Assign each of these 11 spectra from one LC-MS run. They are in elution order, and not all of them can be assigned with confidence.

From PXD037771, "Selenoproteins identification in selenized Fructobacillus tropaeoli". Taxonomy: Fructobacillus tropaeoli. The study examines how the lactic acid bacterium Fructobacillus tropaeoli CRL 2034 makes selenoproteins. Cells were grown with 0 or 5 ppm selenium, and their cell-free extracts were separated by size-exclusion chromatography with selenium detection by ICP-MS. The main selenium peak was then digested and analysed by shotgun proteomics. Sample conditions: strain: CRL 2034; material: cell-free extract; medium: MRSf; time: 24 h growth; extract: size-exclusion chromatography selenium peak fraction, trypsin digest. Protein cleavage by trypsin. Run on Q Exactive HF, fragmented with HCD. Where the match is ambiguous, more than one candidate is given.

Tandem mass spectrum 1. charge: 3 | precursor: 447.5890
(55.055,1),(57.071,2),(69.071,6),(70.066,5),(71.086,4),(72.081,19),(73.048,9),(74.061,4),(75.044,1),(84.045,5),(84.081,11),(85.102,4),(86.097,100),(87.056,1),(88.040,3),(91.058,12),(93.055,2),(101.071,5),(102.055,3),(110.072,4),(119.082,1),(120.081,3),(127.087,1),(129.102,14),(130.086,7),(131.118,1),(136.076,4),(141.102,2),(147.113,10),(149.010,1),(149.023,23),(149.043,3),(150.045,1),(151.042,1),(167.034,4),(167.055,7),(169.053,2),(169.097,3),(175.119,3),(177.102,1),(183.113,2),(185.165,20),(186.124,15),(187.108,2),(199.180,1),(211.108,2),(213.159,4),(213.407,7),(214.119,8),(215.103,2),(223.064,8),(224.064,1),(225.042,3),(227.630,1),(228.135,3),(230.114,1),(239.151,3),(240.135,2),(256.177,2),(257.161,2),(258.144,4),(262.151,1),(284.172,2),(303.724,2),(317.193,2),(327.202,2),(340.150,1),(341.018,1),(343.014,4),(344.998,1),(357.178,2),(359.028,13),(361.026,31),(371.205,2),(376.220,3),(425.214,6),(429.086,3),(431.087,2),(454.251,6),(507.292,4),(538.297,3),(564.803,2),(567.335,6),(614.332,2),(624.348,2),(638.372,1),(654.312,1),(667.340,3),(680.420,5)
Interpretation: IVDVRPGVETQK
Posterior probability: 55%
Peaks accounted for:
mz,ion
70.07,P immonium
72.08,V immonium
74.06,y1²⁺
84.05,E-H2O immonium
84.08,K-NH3 immonium
86.10,L/I immonium
88.04,D immonium
101.07,Q immonium
102.06,E immonium
129.10,y1-H2O
130.09,y1-NH3
147.11,y1
185.17,a2
213.16,b2
257.16,y2-H2O
258.14,y2-NH3
371.21,DVR internal
376.22,y3
507.29,y9²⁺
564.80,y10²⁺
614.33,y11²⁺
680.42,b6

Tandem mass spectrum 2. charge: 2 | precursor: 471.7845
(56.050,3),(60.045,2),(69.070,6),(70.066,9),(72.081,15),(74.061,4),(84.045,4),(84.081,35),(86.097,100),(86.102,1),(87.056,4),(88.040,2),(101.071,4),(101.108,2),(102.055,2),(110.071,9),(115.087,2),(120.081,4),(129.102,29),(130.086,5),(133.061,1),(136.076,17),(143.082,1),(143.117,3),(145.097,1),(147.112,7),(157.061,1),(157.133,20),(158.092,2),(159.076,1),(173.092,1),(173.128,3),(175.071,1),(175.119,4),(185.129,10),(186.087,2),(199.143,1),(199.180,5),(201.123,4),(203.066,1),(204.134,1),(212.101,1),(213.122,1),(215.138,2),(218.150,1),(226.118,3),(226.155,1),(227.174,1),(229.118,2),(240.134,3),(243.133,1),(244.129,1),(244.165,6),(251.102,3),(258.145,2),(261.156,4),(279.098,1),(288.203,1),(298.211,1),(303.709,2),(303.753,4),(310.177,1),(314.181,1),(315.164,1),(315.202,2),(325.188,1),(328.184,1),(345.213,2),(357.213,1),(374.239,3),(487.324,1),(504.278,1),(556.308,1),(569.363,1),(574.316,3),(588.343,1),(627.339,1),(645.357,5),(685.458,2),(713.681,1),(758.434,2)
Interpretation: ALIATQTPK
Posterior probability: 80%
Peaks accounted for:
mz,ion
70.07,P immonium
74.06,T immonium
84.05,Q-NH3 immonium
84.08,K-NH3 immonium
86.10,L/I immonium
101.07,Q immonium
101.11,K immonium
129.10,y1-H2O
130.09,y1-NH3
145.10,AT-CO internal
147.11,y1
157.13,a2
173.09,AT internal
185.13,b2
199.18,LI-CO internal
226.16,y2-H2O
227.17,LI internal
244.17,y2
298.21,b3
314.18,y6-H2O²⁺
328.18,y3-NH3
345.21,y3
556.31,y5-H2O
574.32,y5
627.34,y6-H2O
645.36,y6
758.43,y7

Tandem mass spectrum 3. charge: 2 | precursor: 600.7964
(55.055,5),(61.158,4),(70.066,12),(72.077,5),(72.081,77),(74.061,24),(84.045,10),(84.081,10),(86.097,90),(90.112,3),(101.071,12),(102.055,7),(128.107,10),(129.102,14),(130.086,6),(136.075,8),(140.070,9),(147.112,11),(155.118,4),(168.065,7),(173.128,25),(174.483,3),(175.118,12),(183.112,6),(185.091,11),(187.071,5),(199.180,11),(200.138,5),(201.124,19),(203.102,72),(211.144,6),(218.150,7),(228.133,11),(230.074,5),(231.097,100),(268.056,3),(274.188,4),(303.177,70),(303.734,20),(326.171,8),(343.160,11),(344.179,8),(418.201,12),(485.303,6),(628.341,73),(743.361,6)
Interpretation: TELNDPIDQR
Posterior probability: 99%
Molecular formula: C49H81N15O20 | Calculated mass: 1199.5782 Da | Residues the ladder does not order: T1-E2, P6-I7
Peaks accounted for:
mz,ion
70.07,P immonium
74.06,a1
84.05,E-H2O immonium
86.10,L/I immonium
101.07,Q immonium
102.06,E immonium
175.12,y1
200.14,LN-CO internal
203.10,a2
211.14,PI internal
228.13,LN internal
230.07,ND internal
231.10,b2
303.18,y2
326.17,b3-H2O
343.16,LND internal
344.18,b3
418.20,y3
628.34,y5
743.36,y6

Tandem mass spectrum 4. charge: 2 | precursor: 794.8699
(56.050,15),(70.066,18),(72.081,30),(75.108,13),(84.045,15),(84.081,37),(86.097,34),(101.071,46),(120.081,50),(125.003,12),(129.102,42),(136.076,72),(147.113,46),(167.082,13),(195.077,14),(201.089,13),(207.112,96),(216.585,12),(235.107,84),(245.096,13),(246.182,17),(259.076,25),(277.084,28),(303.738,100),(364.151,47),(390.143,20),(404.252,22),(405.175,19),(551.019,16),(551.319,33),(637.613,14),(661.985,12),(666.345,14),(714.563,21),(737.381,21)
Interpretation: YAEM[Oxidation]GGQVADFGTVK
Posterior probability: 99%
Molecular formula: C69H105N17O24S | Calculated mass: 1587.7239 Da | Residues the ladder does not order: Y1-A2, M4-V8, G12-T13
Peaks accounted for:
mz,ion
72.08,V immonium
84.05,E-H2O immonium
84.08,K-NH3 immonium
101.07,Q immonium
120.08,F immonium
129.10,y1-H2O
136.08,Y immonium
147.11,y1
201.09,AE internal
207.11,a2
235.11,b2
246.18,y2
259.08,EM[Oxidation]-H2O internal
277.08,EM[Oxidation] internal
364.15,b3
390.14,M[Oxidation]GGQ internal
404.25,y4
551.32,y5
666.35,y6
737.38,y7

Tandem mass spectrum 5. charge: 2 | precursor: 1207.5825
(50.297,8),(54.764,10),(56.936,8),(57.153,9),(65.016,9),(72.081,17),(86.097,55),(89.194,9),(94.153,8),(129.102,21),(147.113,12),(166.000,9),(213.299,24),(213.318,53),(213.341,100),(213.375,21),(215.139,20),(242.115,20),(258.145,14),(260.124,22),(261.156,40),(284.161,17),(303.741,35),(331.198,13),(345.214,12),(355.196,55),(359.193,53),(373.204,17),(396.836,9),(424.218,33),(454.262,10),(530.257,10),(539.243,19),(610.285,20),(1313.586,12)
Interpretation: ITSAVSNAEQNISTAQSTADYNK as its M+1 isotope
Posterior probability: 90%
Molecular formula: C99H161N29O41 | Calculated mass: 2412.1405 Da | Residues the ladder does not order: I1-T2, S3-A4, V5-T18
Peaks accounted for:
mz,ion
72.08,V immonium
86.10,L/I immonium
129.10,y1-H2O
147.11,y1
215.14,b2
242.12,TSA-H2O internal
258.15,SAV internal
260.12,TSA internal
261.16,y2
284.16,b3-H2O
345.21,a4
355.20,b4-H2O
359.19,TSAV internal
373.20,b4
424.22,y3
454.26,b5-H2O
539.24,y4
610.29,y5

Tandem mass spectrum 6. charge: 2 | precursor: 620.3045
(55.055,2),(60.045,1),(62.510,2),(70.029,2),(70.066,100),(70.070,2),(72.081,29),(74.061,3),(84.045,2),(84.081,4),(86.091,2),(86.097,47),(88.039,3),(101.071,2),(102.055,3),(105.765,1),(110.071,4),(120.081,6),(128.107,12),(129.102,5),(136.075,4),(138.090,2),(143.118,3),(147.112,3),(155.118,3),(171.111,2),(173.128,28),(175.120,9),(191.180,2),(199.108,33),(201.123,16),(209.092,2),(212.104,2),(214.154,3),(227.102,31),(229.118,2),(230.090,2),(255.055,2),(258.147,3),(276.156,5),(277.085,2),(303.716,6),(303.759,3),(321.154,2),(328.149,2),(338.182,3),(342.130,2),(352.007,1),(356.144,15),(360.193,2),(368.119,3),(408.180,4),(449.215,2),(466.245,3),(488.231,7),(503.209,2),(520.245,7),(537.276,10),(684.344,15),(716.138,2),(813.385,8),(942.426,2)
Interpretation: VTPEEFAQYR
Posterior probability: 99%
Molecular formula: C56H82N14O18 | Calculated mass: 1238.5932 Da | Residues the ladder does not order: V1-T2
Peaks accounted for:
mz,ion
70.07,P immonium
72.08,V immonium
74.06,T immonium
84.05,E-H2O immonium
101.07,Q immonium
102.06,E immonium
120.08,F immonium
136.08,Y immonium
171.11,TP-CO internal
173.13,a2
175.12,y1
199.11,TP internal
201.12,b2
209.09,PE-H2O internal
227.10,PE internal
321.15,y2-NH3
328.15,TPE internal
338.18,y2
356.14,PEE internal
449.22,y3-NH3
466.25,y3
503.21,PEEF internal
520.25,y8²⁺
537.28,y4
684.34,y5
813.39,y6
942.43,y7

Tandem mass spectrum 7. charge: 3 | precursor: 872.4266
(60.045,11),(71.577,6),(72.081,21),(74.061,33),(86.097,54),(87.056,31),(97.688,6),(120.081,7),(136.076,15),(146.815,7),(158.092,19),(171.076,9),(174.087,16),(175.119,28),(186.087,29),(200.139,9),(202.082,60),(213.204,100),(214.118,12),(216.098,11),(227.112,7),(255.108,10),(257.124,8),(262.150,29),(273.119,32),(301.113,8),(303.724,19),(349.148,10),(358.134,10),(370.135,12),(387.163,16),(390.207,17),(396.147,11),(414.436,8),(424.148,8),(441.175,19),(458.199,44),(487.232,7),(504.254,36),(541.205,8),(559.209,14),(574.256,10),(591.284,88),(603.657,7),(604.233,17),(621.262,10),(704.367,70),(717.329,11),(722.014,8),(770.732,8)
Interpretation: NSANAYLVNSDGSTTSTNILSNQSR as its M+1 isotope
Posterior probability: 80%
Peaks accounted for:
mz,ion
60.05,S immonium
72.08,V immonium
74.06,T immonium
86.10,L/I immonium
87.06,a1
136.08,Y immonium
158.09,y1-NH3
174.09,a2
175.12,y1
186.09,AN internal
202.08,b2
214.12,VN internal
216.10,TN internal
255.11,b3-H2O
257.12,ANA internal
262.15,y2
273.12,b3
349.15,NAY internal
370.14,b4-NH3
387.16,b4
390.21,y3
441.18,b5-NH3
458.20,b5
504.25,y4
574.26,y5-NH3
591.28,y5
604.23,b6-NH3
621.26,b6
704.37,y6

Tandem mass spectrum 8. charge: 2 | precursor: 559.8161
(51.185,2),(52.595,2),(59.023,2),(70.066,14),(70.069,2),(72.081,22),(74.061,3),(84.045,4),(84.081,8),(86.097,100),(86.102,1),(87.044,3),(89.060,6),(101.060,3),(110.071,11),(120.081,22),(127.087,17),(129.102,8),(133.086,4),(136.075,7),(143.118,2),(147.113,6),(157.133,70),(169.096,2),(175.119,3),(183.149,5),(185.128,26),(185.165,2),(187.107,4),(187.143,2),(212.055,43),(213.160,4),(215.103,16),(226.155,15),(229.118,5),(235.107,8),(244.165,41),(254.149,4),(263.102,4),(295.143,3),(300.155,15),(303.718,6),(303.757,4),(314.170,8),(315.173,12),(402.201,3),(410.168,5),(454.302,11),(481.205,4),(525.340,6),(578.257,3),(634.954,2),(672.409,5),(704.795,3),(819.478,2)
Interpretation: ALDFFAPIPK
Posterior probability: 99%
Molecular formula: C56H83N11O13 | Calculated mass: 1117.6172 Da | Residues the ladder does not order: A1-L2, P7-I8
Peaks accounted for:
mz,ion
70.07,P immonium
84.08,K-NH3 immonium
86.10,L/I immonium
120.08,F immonium
129.10,y1-H2O
147.11,y1
157.13,a2
169.10,AP internal
185.13,b2
226.16,y2-H2O
229.12,LD internal
235.11,DF-CO internal
244.17,y2
263.10,DF internal
295.14,FF internal
300.16,b3
410.17,DFF internal
454.30,y4
481.21,DFFA internal
525.34,y5
672.41,y6
819.48,y7

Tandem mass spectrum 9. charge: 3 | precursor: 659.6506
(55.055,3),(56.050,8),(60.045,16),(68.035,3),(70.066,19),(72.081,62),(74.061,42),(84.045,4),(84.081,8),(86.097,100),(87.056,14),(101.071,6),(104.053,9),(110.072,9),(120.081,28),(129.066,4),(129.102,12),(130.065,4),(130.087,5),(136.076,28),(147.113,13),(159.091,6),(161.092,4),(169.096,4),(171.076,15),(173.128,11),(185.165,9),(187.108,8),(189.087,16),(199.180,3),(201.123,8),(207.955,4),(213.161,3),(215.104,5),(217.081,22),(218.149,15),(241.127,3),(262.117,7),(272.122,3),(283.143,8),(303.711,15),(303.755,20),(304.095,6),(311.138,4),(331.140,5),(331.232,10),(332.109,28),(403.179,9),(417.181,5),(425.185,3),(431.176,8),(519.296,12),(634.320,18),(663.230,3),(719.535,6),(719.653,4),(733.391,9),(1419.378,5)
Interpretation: TDDVYFNSTSLVDGMIAK as its M+1 isotope
Posterior probability: 99%
Molecular formula: C86H134N20O31S | Calculated mass: 1974.9245 Da | Residues the ladder does not order: T1-D2, Y5-L11, G14-M15
Peaks accounted for:
mz,ion
60.05,S immonium
72.08,V immonium
74.06,y1²⁺
84.08,K-NH3 immonium
86.10,L/I immonium
87.06,N immonium
104.05,M immonium
120.08,F immonium
129.10,y1-H2O
130.09,y1-NH3
136.08,Y immonium
147.11,y1
185.17,LV-CO internal
187.11,DV-CO internal
189.09,a2
201.12,y2-NH3
213.16,LV internal
215.10,DV internal
217.08,b2
218.15,y2
262.12,FN internal
272.12,VDG internal
283.14,YF-CO internal
304.10,DGM internal
311.14,YF internal
331.23,y3
332.11,b3
403.18,a4
417.18,DGMI internal
431.18,b4
519.30,y5
634.32,y6
733.39,y7

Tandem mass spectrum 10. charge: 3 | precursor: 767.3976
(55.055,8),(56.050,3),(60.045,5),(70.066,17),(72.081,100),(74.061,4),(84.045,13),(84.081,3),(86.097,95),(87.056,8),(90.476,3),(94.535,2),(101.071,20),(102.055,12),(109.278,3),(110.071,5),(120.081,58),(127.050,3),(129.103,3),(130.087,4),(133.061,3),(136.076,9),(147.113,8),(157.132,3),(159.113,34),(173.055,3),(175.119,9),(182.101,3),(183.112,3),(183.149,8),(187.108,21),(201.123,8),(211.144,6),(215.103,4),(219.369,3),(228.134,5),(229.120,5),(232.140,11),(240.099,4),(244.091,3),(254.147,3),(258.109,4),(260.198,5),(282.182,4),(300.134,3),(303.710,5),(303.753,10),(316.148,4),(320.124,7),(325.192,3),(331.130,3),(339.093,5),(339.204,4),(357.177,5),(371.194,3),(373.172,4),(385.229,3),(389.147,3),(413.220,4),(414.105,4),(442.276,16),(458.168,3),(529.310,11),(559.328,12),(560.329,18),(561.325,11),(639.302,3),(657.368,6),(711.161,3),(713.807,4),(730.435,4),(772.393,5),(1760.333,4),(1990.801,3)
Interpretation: SVEGIENLEQVVDIDQSPIGR as its M+3 isotope
Posterior probability: 90%
Molecular formula: C97H161N27O37 | Calculated mass: 2296.1547 Da | Residues the ladder does not order: S1-V2, I5-I14, P18-I19
Peaks accounted for:
mz,ion
60.05,a1
70.07,P immonium
72.08,V immonium
84.05,E-H2O immonium
86.10,L/I immonium
87.06,N immonium
101.07,Q immonium
102.06,E immonium
159.11,a2
175.12,y1
183.15,PI-CO internal
187.11,b2
201.12,VE-CO internal
211.14,PI internal
215.10,VD internal
228.13,NL internal
229.12,VE internal
232.14,y2
240.10,EQ-H2O internal
244.09,EN internal
258.11,EQ internal
316.15,b3
357.18,IEN internal
371.19,LEQ internal
373.17,b4
442.28,y4
529.31,y5
657.37,y6
772.39,y7

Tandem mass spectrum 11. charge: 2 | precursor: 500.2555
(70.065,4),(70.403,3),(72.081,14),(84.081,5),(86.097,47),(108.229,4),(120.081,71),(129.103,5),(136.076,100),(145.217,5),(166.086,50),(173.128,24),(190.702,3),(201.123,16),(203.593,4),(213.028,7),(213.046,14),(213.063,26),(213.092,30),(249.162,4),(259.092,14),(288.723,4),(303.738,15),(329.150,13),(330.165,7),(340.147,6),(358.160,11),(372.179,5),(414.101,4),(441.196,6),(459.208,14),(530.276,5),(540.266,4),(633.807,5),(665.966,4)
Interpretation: SLEEVIYF
Posterior probability: 98%
Molecular formula: C48H70N8O15 | Calculated mass: 998.4961 Da | Residues the ladder does not order: S1-L2, V5-I6
Peaks accounted for:
mz,ion
72.08,V immonium
86.10,L/I immonium
120.08,F immonium
136.08,Y immonium
166.09,y1
173.13,a2
201.12,b2
259.09,EE internal
329.15,y2
330.17,b3
340.15,EEV-H2O internal
358.16,EEV internal
372.18,LEE internal
441.20,b4-H2O
459.21,b4
540.27,b5-H2O